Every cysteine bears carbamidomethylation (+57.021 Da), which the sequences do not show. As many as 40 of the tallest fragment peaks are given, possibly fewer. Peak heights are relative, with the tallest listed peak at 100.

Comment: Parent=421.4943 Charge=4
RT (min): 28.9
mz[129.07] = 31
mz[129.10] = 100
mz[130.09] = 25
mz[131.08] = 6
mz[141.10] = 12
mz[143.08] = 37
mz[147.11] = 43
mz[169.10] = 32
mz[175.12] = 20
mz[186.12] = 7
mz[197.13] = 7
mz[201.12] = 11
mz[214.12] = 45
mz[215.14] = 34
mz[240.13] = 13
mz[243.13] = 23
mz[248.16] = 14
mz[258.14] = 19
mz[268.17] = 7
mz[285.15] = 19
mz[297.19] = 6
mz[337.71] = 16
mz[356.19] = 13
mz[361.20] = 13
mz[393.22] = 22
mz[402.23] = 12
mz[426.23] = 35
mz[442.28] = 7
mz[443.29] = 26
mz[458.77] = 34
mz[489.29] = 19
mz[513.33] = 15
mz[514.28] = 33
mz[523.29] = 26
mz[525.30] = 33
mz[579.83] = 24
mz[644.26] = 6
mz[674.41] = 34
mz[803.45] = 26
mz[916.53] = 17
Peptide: KEPAVLELEGKKWR
Posterior probability: 99%
Modified residues: none | Share of listed intensity explained: 54% | Measured neutral mass: 1681.948 Da
Fragment assignments: 175.12 [y1+], 361.20 [y2+], 489.29 [y3+], 674.41 [y5+], 337.71 [y5++], 803.45 [y6+], 402.23 [y6++], 916.53 [y7+], 458.77 [y7++], 523.29 [y8++], 579.83 [y9++], 258.14 [b2+], 426.23 [b4+], 525.30 [b5+], 393.22 [y6-H2O++], 514.28 [y8-H2O++], 240.13 [b2-H2O+], 169.10 [b3-H2O++], 186.12 [int(GK)], 215.14 [int(LE-CO)], 243.13 [int(LE)], 268.17 [int(PAV)]

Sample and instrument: Sampled organism(s): Homo sapiens. The sample: clinical group: rheumatoid arthritis; material: CD4+ T cells; treatment: tocilizumab; time: 4 months; method: LC-MS/MS Q Exactive. Protease for the digest: trypsin. Fragmentation technique: HCD.